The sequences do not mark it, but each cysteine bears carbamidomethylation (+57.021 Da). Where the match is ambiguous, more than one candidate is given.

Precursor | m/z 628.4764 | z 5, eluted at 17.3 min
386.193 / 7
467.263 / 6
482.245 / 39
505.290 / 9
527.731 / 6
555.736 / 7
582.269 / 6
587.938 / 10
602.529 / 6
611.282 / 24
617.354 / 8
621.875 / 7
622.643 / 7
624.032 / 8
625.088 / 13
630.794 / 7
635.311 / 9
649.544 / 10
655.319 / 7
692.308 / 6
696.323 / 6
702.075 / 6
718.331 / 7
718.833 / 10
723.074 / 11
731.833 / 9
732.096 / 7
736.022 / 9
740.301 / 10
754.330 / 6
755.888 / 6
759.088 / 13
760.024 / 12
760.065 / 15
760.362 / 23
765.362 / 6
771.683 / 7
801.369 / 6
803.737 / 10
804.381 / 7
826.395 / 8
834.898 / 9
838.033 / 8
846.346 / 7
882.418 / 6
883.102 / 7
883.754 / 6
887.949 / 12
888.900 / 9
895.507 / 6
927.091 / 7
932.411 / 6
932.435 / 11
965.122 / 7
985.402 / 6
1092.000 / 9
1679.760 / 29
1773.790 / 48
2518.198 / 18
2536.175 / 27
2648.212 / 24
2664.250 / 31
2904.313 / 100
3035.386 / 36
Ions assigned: 482.25 y4; 505.29 GYRK internal; 611.28 y5; 625.09 precursor-NH3^5; 731.83 b12^2; 760.02 y19^3; 760.36 y19^3 13C; 1773.79 y15; 2518.20 y21-H2O; 2536.18 y21; 2664.25 y22; 2904.31 y24-H2O
Leading candidate: SEEEQEEGYRKPSYGRSEEQEEGSYR
Conf.: low
Competing matches: nothing close
Neutral mass: 3137.346 Da

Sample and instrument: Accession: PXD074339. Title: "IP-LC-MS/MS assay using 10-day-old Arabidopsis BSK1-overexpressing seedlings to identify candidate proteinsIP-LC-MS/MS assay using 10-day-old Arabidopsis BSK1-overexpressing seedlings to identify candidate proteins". The biological source of the sample is Arabidopsis thaliana. Seedling proteins extracted in sucrose/Tris buffer, anti-GFP magnetic bead immunoprecipitation, DTT reduction, iodoacetamide alkylation, trypsin digestion; Easy-nLC 1200 coupled to timsTOF Pro LC-MS/MS. The sample: material: seedlings; time: 10 days; extract: anti-GFP immunoprecipitation. Proteolytic enzyme: trypsin. Acquisition details: instrument timsTOF Pro, fragmentation CID.